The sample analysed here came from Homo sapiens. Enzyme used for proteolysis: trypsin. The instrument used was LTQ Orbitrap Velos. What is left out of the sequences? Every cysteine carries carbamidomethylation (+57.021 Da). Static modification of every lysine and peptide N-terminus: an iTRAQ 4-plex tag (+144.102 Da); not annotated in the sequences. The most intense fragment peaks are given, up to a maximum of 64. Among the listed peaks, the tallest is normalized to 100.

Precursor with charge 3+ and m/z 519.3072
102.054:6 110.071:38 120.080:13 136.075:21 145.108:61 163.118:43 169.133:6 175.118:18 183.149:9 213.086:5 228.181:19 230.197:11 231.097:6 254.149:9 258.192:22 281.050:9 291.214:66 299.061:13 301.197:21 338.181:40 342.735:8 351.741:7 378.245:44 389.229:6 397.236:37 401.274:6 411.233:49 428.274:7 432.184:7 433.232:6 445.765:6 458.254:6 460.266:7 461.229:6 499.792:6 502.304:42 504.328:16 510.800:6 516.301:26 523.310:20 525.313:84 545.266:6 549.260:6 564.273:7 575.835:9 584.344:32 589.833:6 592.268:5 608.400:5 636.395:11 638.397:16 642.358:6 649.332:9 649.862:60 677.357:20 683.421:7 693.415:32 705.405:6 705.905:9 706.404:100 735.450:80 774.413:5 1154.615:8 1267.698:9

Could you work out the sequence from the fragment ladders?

Since the precursor at m/z 519.3072 has charge 3+, its neutral mass is 1554.900 Da.

y ions, from the C-terminus, starting at water plus a proton (19.018):
y1 291.214: +272.196 = K(+144.10)
y2 378.245: +87.031 = S
y3 525.313: +147.068 = F
y4 638.397: +113.084 = L/I
y5 735.450: +97.053 = P
Gap between the last y ion and the whole peptide (MH+): 820.46 = a gap of unknown composition

b-ion series, N-terminus onward, starting at 1.007 (a proton):
b1 258.192: +257.185 = L/I with the terminal +144.10
b2 389.229: +131.037 = M
b3 549.260: +160.031 = C(+57.02)

Between the cleavages of b 549.260 and y 735.450, by the precursor mass: 272.20 = K(+144.10)

LMCKPIFSK matches; calculated mass 1554.899 Da. Note that the steps do not separate L from I.

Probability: 0.99
Annotated peaks:
y1 +K: 291.214
y2 +S: 378.245
y3 +F: 525.313
y4 +I: 638.397
y5 +P: 735.450
y6^2+ +K: 504.328
y7^2+ +C: 584.344
y8^2+ +M: 649.862
b1 +L: 258.192
b2 +M: 389.229
b3 +C: 549.260
b4^2+ +K: 411.233
b6^2+ +PI: 516.301
b7^2+ +F: 589.833
a1: 230.197
CK internal: 433.232
MCK internal: 564.273
immonium F: 120.080
intact tag: 145.108